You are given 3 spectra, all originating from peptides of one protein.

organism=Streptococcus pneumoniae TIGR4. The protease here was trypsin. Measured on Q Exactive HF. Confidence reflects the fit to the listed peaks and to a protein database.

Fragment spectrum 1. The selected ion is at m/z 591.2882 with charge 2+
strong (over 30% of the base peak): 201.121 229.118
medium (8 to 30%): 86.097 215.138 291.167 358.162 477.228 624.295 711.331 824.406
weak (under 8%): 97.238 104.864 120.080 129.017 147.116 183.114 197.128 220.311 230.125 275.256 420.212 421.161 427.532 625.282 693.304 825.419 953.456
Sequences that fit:
#1 DLEISFGEGSK (confidence 99%)
Assignments:
  147.116 y1
  291.167 y3
  420.212 y4
  477.228 y5
  624.295 y6
  711.331 y7
  824.406 y8
  953.456 y9
  229.118 b2
  358.162 b3
  201.121 a2
  86.097 imm(L/I)
  120.080 imm(F)

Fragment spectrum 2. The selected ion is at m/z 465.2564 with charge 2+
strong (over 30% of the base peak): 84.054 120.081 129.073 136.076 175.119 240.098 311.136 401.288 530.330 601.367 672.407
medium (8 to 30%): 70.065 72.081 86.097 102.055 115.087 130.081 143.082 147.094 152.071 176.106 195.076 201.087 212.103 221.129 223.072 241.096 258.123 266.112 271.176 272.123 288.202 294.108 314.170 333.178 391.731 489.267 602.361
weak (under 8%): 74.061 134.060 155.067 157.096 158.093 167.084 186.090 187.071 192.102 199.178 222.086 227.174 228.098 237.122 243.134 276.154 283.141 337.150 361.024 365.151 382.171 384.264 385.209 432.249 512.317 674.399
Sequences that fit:
#1 EQAAELIR (confidence 99%)
Assignments:
  175.119 y1
  288.202 y2
  401.288 y3
  530.330 y4
  601.367 y5
  672.407 y6
  158.093 y1-NH3
  271.176 y2-NH3
  384.264 y3-NH3
  512.317 y4-H2O
  391.731 y7-H2O++
  240.098 b2-H2O
  311.136 b3-H2O
  382.171 b4-H2O
  102.055 a1
  115.087 int AA-CO
  143.082 int AA
  201.087 int AE
  227.174 int LI
  243.134 int EL
  272.123 int AAE
  314.170 int AEL
  385.209 int AAEL
  86.097 imm(L/I)

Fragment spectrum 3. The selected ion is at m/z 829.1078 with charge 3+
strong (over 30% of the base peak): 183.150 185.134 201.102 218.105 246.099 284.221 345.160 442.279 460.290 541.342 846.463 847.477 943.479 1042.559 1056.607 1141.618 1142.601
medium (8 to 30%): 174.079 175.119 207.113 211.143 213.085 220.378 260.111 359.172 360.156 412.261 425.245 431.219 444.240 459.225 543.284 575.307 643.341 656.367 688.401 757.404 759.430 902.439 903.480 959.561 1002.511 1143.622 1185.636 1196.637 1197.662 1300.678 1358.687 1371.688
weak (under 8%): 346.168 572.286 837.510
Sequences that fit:
#1 ALVMQPDFVIADEPISALDVSVR (confidence 99%)
Assignments:
  175.119 y1
  460.290 y4
  575.307 y5
  688.401 y6
  759.430 y7
  846.463 y8
  959.561 y9
  1056.607 y10
  1371.688 y13
  902.439 b8
  1185.636 b11
  1300.678 b12
  442.279 y4-H2O
  1142.601 y21-NH3++
  359.172 int VMQ
  360.156 int PDF
  459.225 int PDFV

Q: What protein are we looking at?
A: Oligopeptide transport ATP-binding protein AmiF (amiF, P18766).

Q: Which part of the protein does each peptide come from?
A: DLEISFGEGSK (10-20), EQAAELIR (80-87), ALVMQPDFVIADEPISALDVSVR (164-186).

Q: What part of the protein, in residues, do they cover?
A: They cover 14% of the protein, 42 of its 308 residues.